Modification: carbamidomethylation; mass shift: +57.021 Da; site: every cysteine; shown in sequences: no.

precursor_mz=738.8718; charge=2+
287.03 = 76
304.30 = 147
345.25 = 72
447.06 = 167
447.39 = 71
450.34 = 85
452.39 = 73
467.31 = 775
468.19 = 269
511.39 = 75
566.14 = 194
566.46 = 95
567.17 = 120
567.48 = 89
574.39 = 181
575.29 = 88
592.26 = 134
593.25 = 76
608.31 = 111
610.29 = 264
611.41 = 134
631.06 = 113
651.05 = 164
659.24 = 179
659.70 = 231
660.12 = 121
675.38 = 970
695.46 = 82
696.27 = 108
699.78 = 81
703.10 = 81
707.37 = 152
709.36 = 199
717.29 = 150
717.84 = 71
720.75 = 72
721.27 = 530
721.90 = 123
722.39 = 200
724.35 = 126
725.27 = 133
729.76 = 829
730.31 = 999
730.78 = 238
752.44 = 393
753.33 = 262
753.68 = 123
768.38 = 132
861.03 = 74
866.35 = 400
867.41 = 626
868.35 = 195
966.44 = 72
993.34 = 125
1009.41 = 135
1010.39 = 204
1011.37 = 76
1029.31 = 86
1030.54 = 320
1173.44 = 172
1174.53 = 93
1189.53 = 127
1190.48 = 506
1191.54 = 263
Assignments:
287.03 b(4)
452.39 y(4)
511.39 b(6)
592.26 b(7)-H2O
608.31 y(6)-H2O
610.29 b(7)
611.41 b(7) M+1
709.36 b(8)
730.31 parent-H2O²⁺
768.38 y(8)
867.41 y(9)
868.35 y(9) M+1
966.44 y(10)
1190.48 y(12)
1191.54 y(12) M+1
Best hit: ASGASHVVAASSAFSK
Reliability: 0.99
PTMs: none; Formula: C63H101N19O22; Bond coverage: 5 of 15; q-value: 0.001; Protein: Electron transfer flavoprotein subunit alpha (AB1Y20_009893, A0AB34K792); Organism: Prymnesium parvum; Order not fixed by the main ion series: A1-A4, S5-H6, A9-S12, A13-K16

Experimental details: The specimen is from Prymnesium parvum. The sample: strain: 12B1; material: lyophilized cell pellet; extract: tryptic peptides (urea/SDS lysate). The protease used was trypsin. Measured on Orbitrap Fusion (CID). The fragment scans are low resolution (about ±0.5 m/z).